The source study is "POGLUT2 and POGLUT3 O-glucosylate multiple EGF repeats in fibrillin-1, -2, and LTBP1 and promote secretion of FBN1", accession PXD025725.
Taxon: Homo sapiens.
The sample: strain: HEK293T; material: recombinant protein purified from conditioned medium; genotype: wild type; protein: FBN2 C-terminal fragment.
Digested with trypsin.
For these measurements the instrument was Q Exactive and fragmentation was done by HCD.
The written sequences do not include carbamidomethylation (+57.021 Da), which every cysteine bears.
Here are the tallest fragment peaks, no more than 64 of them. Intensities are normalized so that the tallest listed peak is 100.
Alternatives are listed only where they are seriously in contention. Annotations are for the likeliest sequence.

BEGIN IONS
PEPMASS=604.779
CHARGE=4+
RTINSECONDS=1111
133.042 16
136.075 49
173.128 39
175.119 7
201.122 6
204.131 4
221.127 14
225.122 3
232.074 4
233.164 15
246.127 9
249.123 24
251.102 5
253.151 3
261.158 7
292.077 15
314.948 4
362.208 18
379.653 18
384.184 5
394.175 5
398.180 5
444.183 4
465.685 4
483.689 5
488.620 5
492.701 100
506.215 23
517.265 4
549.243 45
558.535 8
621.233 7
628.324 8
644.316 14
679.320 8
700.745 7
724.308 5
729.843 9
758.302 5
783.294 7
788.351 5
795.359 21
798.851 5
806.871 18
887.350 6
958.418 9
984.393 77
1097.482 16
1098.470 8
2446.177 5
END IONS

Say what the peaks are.
492.701  y8^2+
984.393  y8
136.075  imm. Y
549.243  y9^2+
249.123  internal TF
506.215  y4
795.359  b7
362.208  internal TFI
379.653  y6^2+
1097.482  y9
133.042  imm. C(cam)
233.164  internal FI-CO
221.127  internal TF-CO
958.418  b8
729.843  y12^2+
679.320  y11^2+
621.233  y5
261.158  internal FI
175.119  y1
887.350  y7
398.180  b7^2+
758.302  y6
724.308  b6
483.689  y8-H2O^2+
232.074  internal CA
225.122  b2-NH3

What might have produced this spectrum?
IQHGQCAYTFILPEHDGNCR
Confidence in the match: almost certain, 99%

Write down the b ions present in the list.
b6, b7 and b8.